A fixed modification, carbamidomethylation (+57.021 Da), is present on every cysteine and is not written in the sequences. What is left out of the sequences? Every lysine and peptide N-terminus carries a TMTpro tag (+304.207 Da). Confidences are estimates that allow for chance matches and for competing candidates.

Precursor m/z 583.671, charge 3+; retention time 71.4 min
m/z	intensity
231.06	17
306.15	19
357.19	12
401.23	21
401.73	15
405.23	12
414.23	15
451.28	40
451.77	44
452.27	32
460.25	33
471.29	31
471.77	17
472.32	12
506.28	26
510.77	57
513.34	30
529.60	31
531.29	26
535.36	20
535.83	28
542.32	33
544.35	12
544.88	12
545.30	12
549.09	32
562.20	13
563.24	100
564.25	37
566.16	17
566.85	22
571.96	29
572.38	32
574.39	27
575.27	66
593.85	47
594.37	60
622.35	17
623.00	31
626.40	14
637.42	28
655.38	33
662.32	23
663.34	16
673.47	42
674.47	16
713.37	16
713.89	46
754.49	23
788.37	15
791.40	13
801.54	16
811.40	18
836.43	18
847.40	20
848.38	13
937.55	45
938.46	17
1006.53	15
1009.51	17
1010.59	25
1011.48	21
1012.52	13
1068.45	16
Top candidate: VGIVGATGQVGTVMR
ID confidence: 99%
Elemental formula: C69[13C]7H134N20[15N]2O22S | Theoretical neutral mass: 1747.9939 Da | Bond coverage: 9 of 14 | Neutral mass: 1747.991 Da | Residues whose order the peaks leave open: V1-I3, V4-G5, G8-Q9, M14-R15
Fragment matches: {"306.15": "y2", "405.23": "y3", "451.77": "b7++", "471.29": "b8-H2O++", "506.28": "y4", "510.77": "y10++", "535.36": "b9-H2O++", "544.35": "b9++", "545.30": "y5-H2O", "563.24": "y5", "564.25": "y5 13C", "574.39": "b3", "593.85": "b10++", "622.35": "b11++", "662.32": "y6", "673.47": "b4 or y14++", "801.54": "b6", "847.40": "y8", "848.38": "y8 13C"}

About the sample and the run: Sampled organism(s): Streptomyces formicae. Conditions of this sample: material: whole-cell biomass; medium: SFM agar; time: 5 days growth. The protease used was trypsin. Instrument: Orbitrap Eclipse, CID. Low-resolution MS/MS; allow 0.5 m/z on fragment masses.